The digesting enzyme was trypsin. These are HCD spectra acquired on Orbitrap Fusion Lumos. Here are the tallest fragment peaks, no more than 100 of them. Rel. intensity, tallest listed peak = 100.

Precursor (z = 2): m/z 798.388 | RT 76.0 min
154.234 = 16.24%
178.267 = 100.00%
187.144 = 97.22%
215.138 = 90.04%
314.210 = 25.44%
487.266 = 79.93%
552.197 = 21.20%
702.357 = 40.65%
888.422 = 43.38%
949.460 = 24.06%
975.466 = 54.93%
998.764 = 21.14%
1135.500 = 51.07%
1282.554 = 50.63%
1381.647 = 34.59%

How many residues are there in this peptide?
14 residues long.

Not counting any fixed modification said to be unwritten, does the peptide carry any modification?
Yes, record carbamidomethylation on C5.

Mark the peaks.
y_4 = 487.266; y_7 = 702.357; y_8 = 888.422; y_9 = 975.466; y_10 = 1135.500; y_11 = 1282.554; y_12 = 1381.647; b_2 = 215.138; b_3 = 314.210; a_2 = 187.144

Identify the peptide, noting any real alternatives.
TIVFC(+57.02)SWGGTPWGK
Confidence: high

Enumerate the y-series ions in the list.
y4, y7, y8, y9, y10, y11 and y12.

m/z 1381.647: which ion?
m/z 1381.647 is labelled y_12, which refers to the last 12 residues (VFCSWGGTPWGK), charge 1+.